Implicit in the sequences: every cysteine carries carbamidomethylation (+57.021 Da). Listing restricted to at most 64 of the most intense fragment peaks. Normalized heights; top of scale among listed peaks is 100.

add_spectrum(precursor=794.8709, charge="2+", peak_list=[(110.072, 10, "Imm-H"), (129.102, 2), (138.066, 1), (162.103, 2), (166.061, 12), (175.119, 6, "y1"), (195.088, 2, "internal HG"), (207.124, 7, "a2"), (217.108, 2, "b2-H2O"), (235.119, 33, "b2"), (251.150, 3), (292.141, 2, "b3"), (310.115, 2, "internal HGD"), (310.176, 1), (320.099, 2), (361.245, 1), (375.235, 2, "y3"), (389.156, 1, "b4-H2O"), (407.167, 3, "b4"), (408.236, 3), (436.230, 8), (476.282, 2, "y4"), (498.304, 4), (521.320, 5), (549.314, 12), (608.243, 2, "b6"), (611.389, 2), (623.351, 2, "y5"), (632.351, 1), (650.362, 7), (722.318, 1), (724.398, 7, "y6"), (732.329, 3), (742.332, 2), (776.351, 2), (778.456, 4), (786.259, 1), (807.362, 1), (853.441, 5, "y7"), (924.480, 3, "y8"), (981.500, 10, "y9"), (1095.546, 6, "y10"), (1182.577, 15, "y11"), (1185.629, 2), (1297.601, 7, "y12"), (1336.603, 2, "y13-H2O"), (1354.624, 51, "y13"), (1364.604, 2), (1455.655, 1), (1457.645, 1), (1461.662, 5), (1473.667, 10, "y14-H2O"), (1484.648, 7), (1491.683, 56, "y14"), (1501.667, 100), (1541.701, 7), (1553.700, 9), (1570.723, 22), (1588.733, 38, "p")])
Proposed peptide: PHGDSNGAETFTSIR (prob. 0.99)
Calculated mass: 1587.7277 Da; Precursor error: -0.3 ppm; Matched intensity: 54%; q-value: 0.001; Protein match: Uncharacterized protein (NVIE_016740, A0A060HS03); Position in protein: 439-453; Cleavage: one end was not made by the enzyme

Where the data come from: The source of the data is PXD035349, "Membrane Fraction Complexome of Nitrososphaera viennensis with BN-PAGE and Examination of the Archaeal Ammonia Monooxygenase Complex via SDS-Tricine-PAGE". Source organism: Nitrososphaera viennensis EN76. Experimental condition: strain: EN76; material: membrane fraction; medium: freshwater medium with ammonium chloride and pyruvate; setting: continuous bioreactor culture; extract: n-dodecyl-beta-D-maltoside solubilised membrane proteins, gel bands. Digestion enzyme: trypsin. MS used: Q Exactive HF. The software merged each recognised isotope cluster into one peak at charge 1.